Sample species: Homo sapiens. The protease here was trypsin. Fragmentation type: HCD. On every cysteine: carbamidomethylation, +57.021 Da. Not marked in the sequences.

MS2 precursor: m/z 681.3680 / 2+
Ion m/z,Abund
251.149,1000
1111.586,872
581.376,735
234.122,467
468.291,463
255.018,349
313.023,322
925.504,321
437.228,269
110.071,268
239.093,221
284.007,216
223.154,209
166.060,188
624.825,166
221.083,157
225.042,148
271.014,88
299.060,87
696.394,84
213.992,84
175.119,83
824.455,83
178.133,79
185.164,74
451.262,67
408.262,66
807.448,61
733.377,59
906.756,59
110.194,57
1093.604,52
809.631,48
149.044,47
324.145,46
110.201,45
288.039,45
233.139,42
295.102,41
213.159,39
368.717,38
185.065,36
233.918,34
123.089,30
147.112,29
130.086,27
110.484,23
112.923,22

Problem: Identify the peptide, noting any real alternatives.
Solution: LHWTQDLPPVR, probability 99%

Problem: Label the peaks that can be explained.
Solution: 110.071 (H immonium), 175.119 (y1), 223.154 (a2), 233.139 (b2-H2O), 251.149 (b2), 324.145 (int. HW), 437.228 (b3), 451.262 (y4-NH3), 468.291 (y4), 581.376 (y5), 624.825 (y10++), 696.394 (y6), 824.455 (y7), 925.504 (y8), 1111.586 (y9)

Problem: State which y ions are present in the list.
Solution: y1, y4, y5, y6, y7, y8, y9 and y10.